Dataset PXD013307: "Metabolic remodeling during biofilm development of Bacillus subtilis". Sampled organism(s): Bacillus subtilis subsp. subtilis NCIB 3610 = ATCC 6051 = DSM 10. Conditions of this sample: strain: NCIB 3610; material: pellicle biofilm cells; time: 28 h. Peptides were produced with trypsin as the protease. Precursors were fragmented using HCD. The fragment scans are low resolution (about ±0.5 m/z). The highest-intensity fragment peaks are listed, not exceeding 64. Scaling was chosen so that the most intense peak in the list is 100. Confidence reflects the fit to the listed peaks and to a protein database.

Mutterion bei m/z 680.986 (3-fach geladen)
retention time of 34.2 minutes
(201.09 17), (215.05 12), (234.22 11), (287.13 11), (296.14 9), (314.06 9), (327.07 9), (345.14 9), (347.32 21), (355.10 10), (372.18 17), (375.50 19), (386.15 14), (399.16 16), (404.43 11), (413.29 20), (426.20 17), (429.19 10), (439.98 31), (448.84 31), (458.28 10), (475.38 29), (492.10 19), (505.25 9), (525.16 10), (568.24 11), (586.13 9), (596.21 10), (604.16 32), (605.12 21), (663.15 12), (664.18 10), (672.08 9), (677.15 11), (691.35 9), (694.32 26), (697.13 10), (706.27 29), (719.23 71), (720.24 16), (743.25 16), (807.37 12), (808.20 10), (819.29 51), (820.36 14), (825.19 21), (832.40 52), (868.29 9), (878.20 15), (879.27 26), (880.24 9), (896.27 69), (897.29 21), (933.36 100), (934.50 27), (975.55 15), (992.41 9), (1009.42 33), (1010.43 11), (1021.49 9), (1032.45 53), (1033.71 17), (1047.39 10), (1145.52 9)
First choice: QAHGENGMAIVTLDEQGDR, probability 0.99
Intensity explained: 53%; Cleavages seen: 10 of 18; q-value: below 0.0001; Protein: Fructosamine kinase FrlD (frlD, O32153); Residues: 71-89; Observed mass: 2039.936 Da; Stretches of unproven order: Q1-G7, G17-R19
Assigned peaks: {"347.32": "y3", "475.38": "y4", "604.16": "y5", "719.23": "y6", "832.40": "y7", "933.36": "y8", "1032.45": "y9", "1145.52": "y10", "694.32": "b7", "825.19": "b8", "413.29": "b8 2+", "896.27": "b9", "448.84": "b9 2+", "1009.42": "b10", "586.13": "y5-H2O", "677.15": "b7-NH3", "807.37": "b8-H2O", "505.25": "b10 2+ or b5-H2O", "720.24": "y6 M+1", "897.29": "b9 M+1", "934.50": "y8 M+1", "1010.43": "b10 M+1"}